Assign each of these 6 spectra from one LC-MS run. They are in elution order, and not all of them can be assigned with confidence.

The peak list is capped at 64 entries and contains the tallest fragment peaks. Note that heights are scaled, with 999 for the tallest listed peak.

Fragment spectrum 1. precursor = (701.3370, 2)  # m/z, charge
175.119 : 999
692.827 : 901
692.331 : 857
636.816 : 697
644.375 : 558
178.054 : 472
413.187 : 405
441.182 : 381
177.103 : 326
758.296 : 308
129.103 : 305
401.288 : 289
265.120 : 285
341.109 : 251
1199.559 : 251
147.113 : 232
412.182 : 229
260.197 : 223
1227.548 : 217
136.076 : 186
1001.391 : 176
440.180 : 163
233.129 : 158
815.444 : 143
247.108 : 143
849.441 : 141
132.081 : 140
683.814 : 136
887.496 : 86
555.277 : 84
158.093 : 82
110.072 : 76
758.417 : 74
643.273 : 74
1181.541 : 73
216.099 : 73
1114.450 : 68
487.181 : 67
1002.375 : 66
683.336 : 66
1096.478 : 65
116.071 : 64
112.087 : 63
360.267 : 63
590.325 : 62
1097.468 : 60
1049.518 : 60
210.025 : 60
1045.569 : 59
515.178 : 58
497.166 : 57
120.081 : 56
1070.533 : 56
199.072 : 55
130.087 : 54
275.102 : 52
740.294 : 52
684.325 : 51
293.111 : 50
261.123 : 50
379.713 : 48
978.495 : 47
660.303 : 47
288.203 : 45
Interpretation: EYAEKDNELIR and a sodium ion in place of a proton (+21.982 Da), position not fixed by the fragments
P(correct): 0.90
Precursor neutral mass: 1400.659 Da
Annotation: 112.087 -> immonium R-NH3, 136.076 -> immonium Y, 158.093 -> y1-NH3, 175.119 -> y1, 265.120 -> a2, 275.102 -> b2-H2O, 288.203 -> y2, 293.111 -> b2, 401.288 -> y3, 487.181 -> a4, 497.166 -> b4-H2O, 515.178 -> b4, 555.277 -> y9++, 636.816 -> y10++, 643.273 -> b5, 644.375 -> y5, 692.331 -> parent-H2O++, 692.827 -> parent-NH3++, 740.294 -> b6-H2O, 758.296 -> b6, 887.496 -> y7, 1001.391 -> b8, 1114.450 -> b9, 1199.559 -> a10, 1227.548 -> b10

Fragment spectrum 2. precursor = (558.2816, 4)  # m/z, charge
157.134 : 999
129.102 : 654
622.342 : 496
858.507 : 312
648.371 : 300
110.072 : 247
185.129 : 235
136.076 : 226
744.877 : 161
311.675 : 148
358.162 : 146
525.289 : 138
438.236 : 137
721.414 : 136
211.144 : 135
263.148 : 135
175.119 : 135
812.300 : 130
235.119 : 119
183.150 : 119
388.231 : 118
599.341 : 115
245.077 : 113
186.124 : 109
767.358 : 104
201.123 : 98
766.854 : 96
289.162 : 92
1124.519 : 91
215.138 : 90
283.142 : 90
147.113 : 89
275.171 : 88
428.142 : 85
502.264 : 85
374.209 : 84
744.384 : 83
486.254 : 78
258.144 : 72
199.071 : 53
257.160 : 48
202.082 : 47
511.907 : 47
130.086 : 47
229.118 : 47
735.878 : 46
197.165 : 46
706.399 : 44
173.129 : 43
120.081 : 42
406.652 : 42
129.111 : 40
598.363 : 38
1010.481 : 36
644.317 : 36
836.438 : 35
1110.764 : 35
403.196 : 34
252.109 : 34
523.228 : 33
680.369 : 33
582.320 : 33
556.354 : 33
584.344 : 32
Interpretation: KLEDIVPSSHNC(+71.04)DVPHVNR
P(correct): 0.90
Formula: C94H152N30O31S
Calculated monoisotopic mass: 2229.0960 Da
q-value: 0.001
Precursor neutral mass: 2229.097 Da
Order not shown by the fragments: K1-D4, P7-H10
Annotation: 110.072 -> immonium H, 175.119 -> y1, 235.119 -> b4-NH3++, 263.148 -> y4++, 289.162 -> y2, 311.675 -> y5++, 358.162 -> internal LED, 388.231 -> y3, 486.254 -> b4, 523.228 -> internal PSSHN, 525.289 -> y4, 599.341 -> b5, 622.342 -> y5, 721.414 -> y6, 766.854 -> y13++, 767.358 -> y13++ M+1, 836.438 -> y7, 1010.481 -> y8, 1124.519 -> y9

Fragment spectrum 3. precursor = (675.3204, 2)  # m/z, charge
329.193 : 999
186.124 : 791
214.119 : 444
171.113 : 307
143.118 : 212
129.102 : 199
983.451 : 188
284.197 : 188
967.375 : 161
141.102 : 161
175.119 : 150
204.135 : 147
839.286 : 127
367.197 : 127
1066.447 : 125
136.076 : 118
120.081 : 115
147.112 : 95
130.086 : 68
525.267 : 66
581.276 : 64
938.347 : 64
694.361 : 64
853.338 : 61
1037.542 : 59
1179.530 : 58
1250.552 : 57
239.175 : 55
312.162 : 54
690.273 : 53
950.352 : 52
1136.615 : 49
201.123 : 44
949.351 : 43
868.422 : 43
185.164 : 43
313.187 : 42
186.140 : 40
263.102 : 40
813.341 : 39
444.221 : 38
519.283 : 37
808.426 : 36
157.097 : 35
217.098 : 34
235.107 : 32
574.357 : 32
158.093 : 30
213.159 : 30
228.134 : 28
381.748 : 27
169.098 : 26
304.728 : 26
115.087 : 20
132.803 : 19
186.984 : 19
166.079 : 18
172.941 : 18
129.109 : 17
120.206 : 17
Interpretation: VALVNYGEDYGK, carrying a sodium ion in place of a proton (+21.982 Da) at an undetermined site
P(correct): 0.90
Protein: Large ribosomal subunit protein eL14z (RPL14A, Q9SIM4)
Residues: 12-23
Precursor neutral mass: 1348.626 Da
Annotation: 129.102 -> y1-H2O, 130.086 -> y1-NH3, 136.076 -> immonium Y, 143.118 -> a2, 147.112 -> y1, 171.113 -> b2, 186.124 -> y2-H2O, 204.135 -> y2, 284.197 -> b3, 367.197 -> y3, 690.273 -> y6, 853.338 -> y7, 868.422 -> b8, 950.352 -> y8-NH3, 967.375 -> y8, 983.451 -> b9, 1066.447 -> y9, 1179.530 -> y10, 1250.552 -> y11

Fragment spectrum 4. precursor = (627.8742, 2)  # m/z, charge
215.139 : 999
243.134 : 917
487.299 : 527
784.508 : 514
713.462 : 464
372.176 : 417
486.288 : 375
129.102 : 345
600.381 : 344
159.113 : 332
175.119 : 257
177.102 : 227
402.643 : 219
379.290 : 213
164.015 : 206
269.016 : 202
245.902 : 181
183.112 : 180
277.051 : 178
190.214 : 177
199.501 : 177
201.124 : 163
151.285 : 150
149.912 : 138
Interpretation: LEEVAIIPSKR
P(correct): 0.99
Formula: C56H99N15O17
Calculated monoisotopic mass: 1253.7343 Da
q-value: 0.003
Precursor neutral mass: 1253.734 Da
Order not shown by the fragments: L1-E2, P8-K10
Annotation: 175.119 -> y1, 215.139 -> a2, 243.134 -> b2, 372.176 -> b3, 487.299 -> y4, 600.381 -> y5, 713.462 -> y6, 784.508 -> y7

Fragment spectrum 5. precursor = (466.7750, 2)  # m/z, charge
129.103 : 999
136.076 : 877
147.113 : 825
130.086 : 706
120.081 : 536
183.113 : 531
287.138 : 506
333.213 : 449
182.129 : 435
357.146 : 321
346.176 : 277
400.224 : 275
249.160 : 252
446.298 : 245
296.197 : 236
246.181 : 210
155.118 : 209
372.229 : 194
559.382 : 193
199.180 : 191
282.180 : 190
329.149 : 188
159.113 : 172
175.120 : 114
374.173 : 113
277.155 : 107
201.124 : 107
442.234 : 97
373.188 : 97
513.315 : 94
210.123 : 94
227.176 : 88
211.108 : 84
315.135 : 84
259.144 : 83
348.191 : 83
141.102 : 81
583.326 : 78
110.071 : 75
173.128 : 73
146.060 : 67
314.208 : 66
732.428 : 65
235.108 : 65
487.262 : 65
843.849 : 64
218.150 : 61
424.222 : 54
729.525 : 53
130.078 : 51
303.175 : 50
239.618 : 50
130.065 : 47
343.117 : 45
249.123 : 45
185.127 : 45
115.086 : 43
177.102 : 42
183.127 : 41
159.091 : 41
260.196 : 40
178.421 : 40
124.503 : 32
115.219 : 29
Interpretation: N(-17.03)LYIISVK
P(correct): 0.70
Precursor neutral mass: 931.535 Da
Annotation: 129.103 -> y1-H2O, 130.086 -> y1-NH3, 136.076 -> immonium Y, 147.113 -> y1, 173.128 -> internal IS-CO, 183.113 -> a2, 199.180 -> internal II-CO, 201.124 -> internal IS, 211.108 -> b2, 227.176 -> internal II, 246.181 -> y2, 249.160 -> internal LY-CO, 277.155 -> internal LY, 296.197 -> internal IIS-H2O, 314.208 -> internal IIS, 333.213 -> y3, 346.176 -> a3, 357.146 -> b3-NH3, 374.173 -> b3, 446.298 -> y4, 559.382 -> y5

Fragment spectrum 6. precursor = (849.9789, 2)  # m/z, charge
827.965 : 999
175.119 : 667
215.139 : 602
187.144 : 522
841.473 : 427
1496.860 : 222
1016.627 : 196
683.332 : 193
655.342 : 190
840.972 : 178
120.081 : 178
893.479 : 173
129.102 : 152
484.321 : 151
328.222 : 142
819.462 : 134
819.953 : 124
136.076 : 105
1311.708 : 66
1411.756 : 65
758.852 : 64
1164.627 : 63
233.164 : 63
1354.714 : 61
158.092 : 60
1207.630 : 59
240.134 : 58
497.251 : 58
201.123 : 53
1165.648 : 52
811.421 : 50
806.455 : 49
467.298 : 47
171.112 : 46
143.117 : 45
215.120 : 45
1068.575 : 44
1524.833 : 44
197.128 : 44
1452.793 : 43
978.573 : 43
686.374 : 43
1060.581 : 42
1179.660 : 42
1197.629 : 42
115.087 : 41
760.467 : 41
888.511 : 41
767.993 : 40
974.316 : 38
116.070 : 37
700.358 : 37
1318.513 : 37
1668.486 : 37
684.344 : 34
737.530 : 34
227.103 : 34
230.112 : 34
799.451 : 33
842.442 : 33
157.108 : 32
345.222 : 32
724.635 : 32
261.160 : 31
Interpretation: TLLFGEKPVTVFGIR with a sodium ion in place of a proton (+21.982 Da) (unlocalised)
P(correct): 0.90
Precursor neutral mass: 1697.943 Da
Annotation: 120.081 -> immonium F, 143.117 -> internal GI-CO, 157.108 -> y1-H2O, 158.092 -> y1-NH3, 171.112 -> internal GI, 175.119 -> y1, 187.144 -> a2, 197.128 -> b2-H2O, 201.123 -> internal VT, 215.139 -> b2, 233.164 -> internal LF-CO, 261.160 -> internal LF, 328.222 -> b3, 345.222 -> y3, 655.342 -> a6, 683.332 -> b6, 686.374 -> y12++, 799.451 -> y14++, 811.421 -> b7, 840.972 -> parent-H2O++, 841.473 -> parent-NH3++, 1016.627 -> y9, 1207.630 -> y11-NH3, 1354.714 -> b12, 1411.756 -> b13, 1524.833 -> b14

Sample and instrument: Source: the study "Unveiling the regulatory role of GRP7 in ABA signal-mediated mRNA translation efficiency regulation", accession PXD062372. Source species: Arabidopsis thaliana. The study examines how abscisic acid signalling regulates mRNA translation efficiency in Arabidopsis through the RNA-binding proteins GRP7 and GRP8. In this proteomics part, FLAG-tagged ribosomal protein eL18 was immunoprecipitated from transgenic seedlings to identify ribosome-associated proteins, with wild-type Col-0 seedlings as the negative control. Anti-FLAG immunoprecipitation from three-day-old seedlings; elution in SDS buffer, Coomassie gel, in-gel DTT reduction, iodoacetamide alkylation, trypsin digestion, acetonitrile peptide extraction; nanoLC-MS/MS on Q Exactive. Sample conditions: material: seedlings, 3 days old; strain: Col-0; genotype: pACTIN2::FLAG-eL18y transgenic; extract: anti-FLAG immunoprecipitate; method: in-gel digest, nanoLC-MS/MS Q Exactive. Peptides were generated by digestion with trypsin. The experiment used HCD for fragmentation.